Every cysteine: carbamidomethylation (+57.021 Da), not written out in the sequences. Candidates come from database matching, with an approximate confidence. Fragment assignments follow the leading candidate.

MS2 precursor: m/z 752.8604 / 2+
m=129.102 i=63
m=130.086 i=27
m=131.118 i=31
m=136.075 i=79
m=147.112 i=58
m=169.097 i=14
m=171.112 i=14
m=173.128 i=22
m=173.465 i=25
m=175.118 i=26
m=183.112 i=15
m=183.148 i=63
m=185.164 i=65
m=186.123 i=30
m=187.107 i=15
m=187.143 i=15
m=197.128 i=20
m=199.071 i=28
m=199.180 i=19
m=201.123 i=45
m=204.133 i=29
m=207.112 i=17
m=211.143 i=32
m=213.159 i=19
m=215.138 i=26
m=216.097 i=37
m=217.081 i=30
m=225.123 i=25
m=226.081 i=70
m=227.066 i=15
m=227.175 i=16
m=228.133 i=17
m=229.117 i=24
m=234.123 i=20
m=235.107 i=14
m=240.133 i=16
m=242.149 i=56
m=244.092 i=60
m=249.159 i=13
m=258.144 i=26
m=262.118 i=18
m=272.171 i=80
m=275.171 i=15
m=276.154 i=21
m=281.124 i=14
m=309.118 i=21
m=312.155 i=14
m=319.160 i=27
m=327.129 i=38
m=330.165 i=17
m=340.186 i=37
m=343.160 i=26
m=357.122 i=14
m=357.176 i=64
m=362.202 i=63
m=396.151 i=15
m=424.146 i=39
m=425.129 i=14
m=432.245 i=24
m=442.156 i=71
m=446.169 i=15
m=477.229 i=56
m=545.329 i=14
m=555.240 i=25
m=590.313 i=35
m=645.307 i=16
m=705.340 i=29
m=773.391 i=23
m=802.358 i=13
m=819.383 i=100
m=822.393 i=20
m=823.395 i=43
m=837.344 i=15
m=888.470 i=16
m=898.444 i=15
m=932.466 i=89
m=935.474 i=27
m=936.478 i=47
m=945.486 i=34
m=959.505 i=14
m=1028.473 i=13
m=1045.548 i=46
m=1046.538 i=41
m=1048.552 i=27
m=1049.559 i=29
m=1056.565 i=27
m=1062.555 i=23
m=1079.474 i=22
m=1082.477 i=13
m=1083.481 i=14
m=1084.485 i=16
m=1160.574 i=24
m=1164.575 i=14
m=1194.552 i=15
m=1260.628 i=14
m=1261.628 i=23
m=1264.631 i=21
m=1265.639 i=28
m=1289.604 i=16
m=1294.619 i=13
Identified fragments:
819.38,y7
932.47,y8
442.16,b4-H2O
226.08,b2-H2O
362.20,y3
129.10,y1-H2O
244.09,b2
147.11,y1
477.23,y4
1045.55,y9
327.13,b3-H2O
216.10,a2
590.31,y5
705.34,y6
130.09,y1-NH3
343.16,int. LND
258.14,y2-NH3
555.24,b5-H2O
1160.57,y10
1261.63,y11
330.17,int. TDL
275.17,y2
227.07,b2-NH3
312.16,int. TDL-H2O
802.36,y7-NH3
Suggested sequence: ENTDLLNDIDSQK
Estimated confidence: confident, 99%
Modifications: none | Calculated mass: 1503.7053 Da | Error: +0.6 ppm | Intensity explained: 35% | Backbone bonds with an ion: 11 of 12 | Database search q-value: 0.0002 | Residues whose order the peaks leave open: E1-N2

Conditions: enzyme=trypsin. Fragmentation: HCD; instrument: Orbitrap Fusion.